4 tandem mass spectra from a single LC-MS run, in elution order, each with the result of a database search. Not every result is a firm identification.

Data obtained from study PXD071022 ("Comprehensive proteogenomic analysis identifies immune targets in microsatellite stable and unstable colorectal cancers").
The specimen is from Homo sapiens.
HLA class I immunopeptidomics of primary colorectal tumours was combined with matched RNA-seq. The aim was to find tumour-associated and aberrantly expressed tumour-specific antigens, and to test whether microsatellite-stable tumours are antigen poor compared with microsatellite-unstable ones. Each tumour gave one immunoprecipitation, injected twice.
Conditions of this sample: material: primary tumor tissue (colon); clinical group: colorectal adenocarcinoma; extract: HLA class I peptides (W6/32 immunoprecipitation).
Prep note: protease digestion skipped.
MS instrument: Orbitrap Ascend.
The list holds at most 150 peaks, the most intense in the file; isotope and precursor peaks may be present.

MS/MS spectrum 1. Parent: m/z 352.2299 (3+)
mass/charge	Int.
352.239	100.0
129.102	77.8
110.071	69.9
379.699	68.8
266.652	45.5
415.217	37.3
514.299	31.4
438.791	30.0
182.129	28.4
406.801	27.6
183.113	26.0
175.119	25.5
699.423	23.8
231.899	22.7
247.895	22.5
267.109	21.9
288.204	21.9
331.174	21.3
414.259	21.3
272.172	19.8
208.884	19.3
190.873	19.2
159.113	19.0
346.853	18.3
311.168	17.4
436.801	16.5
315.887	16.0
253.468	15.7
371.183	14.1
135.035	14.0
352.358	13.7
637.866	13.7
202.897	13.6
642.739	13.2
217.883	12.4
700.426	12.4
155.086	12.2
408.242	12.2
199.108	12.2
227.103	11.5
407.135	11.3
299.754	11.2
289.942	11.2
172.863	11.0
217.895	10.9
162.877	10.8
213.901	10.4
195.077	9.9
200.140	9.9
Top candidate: no confident match

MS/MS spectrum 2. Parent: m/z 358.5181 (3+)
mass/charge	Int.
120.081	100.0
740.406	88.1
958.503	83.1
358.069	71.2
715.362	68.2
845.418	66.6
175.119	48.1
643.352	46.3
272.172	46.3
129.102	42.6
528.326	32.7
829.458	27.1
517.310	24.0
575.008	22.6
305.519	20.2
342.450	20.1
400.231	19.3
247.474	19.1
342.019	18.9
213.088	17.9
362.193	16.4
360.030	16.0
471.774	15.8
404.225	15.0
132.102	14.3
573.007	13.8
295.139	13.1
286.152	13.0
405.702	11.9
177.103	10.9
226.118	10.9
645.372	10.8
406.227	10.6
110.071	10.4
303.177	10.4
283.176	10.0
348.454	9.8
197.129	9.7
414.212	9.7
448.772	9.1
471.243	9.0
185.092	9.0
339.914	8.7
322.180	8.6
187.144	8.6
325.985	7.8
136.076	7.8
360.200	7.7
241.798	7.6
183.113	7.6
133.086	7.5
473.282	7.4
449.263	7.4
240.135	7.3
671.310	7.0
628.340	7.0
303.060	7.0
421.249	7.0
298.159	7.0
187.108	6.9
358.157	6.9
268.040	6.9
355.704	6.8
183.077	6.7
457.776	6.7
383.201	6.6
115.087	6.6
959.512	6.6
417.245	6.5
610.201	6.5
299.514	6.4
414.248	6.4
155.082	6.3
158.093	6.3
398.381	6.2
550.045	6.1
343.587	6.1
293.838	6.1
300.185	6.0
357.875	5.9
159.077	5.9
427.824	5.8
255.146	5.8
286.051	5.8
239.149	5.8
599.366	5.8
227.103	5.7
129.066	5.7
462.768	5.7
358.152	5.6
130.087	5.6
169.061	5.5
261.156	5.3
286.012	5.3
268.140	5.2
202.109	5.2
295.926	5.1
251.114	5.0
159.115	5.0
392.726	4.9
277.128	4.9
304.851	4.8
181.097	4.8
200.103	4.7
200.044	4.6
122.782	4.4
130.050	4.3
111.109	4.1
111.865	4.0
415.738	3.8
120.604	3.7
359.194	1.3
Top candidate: EGFPDKQPR
P(correct): 99%
Other candidates: none found
Monoisotopic mass: 1072.5302 Da
Taxon: Homo sapiens
Peaks accounted for:
120.081 → imm(F)
158.093 → y1-NH3
159.077 → a2
169.061 → b2-H2O
175.119 → y1
247.474 → y6³⁺
255.146 → y2-NH3
272.172 → y2
322.180 → y5²⁺
362.193 → y6-NH3²⁺
383.201 → y3-NH3
400.231 → y3
528.326 → y4
643.352 → y5
740.406 → y6

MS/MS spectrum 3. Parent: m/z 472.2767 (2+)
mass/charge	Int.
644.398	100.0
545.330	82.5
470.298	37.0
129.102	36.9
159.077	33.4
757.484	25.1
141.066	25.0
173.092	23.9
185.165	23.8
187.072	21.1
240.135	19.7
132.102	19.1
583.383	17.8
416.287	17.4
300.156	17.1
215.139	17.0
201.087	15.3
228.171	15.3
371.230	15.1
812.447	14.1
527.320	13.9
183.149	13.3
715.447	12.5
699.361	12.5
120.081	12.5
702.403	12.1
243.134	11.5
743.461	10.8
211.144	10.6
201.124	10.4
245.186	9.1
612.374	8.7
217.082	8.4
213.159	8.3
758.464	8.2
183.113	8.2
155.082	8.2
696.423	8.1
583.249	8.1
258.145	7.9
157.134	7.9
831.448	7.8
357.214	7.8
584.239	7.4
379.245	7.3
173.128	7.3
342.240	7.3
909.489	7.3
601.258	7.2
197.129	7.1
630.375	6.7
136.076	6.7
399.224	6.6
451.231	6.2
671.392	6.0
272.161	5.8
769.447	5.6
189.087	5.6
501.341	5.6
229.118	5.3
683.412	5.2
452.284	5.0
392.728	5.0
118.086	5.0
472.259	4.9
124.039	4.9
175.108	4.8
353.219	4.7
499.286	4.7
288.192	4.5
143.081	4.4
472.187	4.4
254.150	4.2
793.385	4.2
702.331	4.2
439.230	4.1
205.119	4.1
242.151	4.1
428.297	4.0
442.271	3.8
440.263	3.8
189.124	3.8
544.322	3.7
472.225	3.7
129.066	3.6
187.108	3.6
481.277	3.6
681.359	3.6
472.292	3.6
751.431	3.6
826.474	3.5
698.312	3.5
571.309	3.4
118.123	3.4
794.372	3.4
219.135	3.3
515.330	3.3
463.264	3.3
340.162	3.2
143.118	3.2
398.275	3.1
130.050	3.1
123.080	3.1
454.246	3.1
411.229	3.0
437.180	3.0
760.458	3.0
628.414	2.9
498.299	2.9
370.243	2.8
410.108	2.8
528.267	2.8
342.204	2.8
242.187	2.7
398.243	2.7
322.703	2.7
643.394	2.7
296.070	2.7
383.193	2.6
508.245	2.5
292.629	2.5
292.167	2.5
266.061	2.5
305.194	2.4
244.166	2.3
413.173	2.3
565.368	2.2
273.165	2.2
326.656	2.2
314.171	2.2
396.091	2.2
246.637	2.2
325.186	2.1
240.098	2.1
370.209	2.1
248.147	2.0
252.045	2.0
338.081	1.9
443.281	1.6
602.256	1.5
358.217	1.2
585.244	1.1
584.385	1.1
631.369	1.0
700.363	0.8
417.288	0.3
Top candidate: GEIVEKIGV
P(correct): 85%
Other candidates: EAVVEKLGV (5%)
More than one sequence is compatible with the scan.
Monoisotopic mass: 942.5386 Da
Peaks accounted for (top candidate):
118.086 → y1
159.077 → a2
175.108 → y2
187.072 → b2
272.161 → a3
273.165 → a3 M+1
288.192 → y3
300.156 → b3
322.703 → y6²⁺
342.204 → internal EIV
357.214 → internal VEK
358.217 → internal VEK M+1
370.243 → y7-H2O²⁺
371.230 → a4
379.245 → y7²⁺
398.275 → y4-H2O
399.224 → b4
416.287 → y4
417.288 → y4 M+1
470.298 → internal IVEK
527.320 → y5-H2O
528.267 → b5
545.330 → y5
644.398 → y6
751.431 → b7-H2O
757.484 → y7
769.447 → b7
826.474 → b8

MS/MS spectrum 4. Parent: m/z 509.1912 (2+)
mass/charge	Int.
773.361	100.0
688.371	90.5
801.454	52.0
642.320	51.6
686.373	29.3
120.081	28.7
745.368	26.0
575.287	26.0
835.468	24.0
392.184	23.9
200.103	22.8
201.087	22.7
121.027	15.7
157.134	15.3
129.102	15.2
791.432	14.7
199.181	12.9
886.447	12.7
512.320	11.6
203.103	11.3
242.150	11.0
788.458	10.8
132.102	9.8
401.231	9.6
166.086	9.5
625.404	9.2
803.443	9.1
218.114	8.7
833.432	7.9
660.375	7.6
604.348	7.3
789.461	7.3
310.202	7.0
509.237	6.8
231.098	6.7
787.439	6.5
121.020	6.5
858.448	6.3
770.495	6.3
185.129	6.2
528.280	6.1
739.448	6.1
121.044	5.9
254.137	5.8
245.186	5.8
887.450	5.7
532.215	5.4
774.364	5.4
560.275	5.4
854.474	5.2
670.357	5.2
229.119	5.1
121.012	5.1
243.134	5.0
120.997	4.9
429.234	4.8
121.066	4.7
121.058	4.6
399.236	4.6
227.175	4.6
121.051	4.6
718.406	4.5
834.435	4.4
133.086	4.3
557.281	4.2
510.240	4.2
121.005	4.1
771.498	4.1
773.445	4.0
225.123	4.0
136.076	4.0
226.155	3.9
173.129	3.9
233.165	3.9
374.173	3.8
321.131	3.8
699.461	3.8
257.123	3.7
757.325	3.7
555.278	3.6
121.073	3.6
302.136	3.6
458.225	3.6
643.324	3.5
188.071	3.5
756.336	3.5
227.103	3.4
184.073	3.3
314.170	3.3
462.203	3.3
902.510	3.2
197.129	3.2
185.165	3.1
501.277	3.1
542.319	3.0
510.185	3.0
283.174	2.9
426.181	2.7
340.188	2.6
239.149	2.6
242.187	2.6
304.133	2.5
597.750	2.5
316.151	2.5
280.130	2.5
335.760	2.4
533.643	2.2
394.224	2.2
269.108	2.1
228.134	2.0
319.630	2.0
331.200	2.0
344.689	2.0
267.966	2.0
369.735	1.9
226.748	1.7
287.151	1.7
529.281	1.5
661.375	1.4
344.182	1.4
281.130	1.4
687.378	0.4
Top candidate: no confident match